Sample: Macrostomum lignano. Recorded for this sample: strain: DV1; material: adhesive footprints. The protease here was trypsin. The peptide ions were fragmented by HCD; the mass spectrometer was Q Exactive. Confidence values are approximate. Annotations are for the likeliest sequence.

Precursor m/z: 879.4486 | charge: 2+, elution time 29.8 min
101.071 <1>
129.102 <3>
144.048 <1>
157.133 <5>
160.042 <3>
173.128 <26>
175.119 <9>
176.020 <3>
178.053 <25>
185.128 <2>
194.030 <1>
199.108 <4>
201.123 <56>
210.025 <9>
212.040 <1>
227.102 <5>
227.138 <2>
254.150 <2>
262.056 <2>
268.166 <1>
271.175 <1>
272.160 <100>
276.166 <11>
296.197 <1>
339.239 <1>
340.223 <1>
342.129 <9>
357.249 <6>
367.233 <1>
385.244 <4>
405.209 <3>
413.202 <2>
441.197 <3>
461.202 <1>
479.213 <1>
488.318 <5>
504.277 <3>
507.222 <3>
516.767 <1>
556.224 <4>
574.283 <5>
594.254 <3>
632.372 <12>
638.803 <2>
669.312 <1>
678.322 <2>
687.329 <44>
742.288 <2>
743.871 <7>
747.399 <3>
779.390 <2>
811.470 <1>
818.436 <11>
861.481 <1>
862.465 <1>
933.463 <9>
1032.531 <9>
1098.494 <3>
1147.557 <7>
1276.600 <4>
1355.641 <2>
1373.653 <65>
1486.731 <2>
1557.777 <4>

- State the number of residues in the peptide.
  A total of 16 residues.

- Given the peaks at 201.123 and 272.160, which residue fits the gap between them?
  Observed difference: 71.037. Matching residue: alanine (A). Residue mass: 71.037.

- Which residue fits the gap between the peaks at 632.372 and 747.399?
  The gap amounts to 115.027; the matching residue is aspartate (D) at residue mass 115.027.

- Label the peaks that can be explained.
  - b3, 272.160
- y12, 1373.653
- b2, 201.123
- y12++, 687.329
- a2, 173.128
- y5, 632.372
- y2, 276.166
- y7, 818.436
- y9, 1032.531
- y8, 933.463
- int(PED), 342.129
- y1, 175.119
- y10, 1147.557
- y13++, 743.871
- a4, 357.249
- int(AL-CO), 157.133
- int(PE), 227.102
- y10++, 574.283
- b4, 385.244
- y11, 1276.600
- y14, 1557.777
- int(PE-CO), 199.108
- int(PEDVD), 556.224
- y3, 405.209
- y6, 747.399
- y4, 504.277
- int(PEDV), 441.197
- y14++, 779.390
- y12-H2O, 1355.641
- y11++, 638.803
- y13, 1486.731
- y12-H2O++, 678.322
- int(AL), 185.128
- b3-H2O, 254.150
- b4-H2O, 367.233
- y9++, 516.767

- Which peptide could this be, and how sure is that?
    TVALPEDVDADKVETR: firm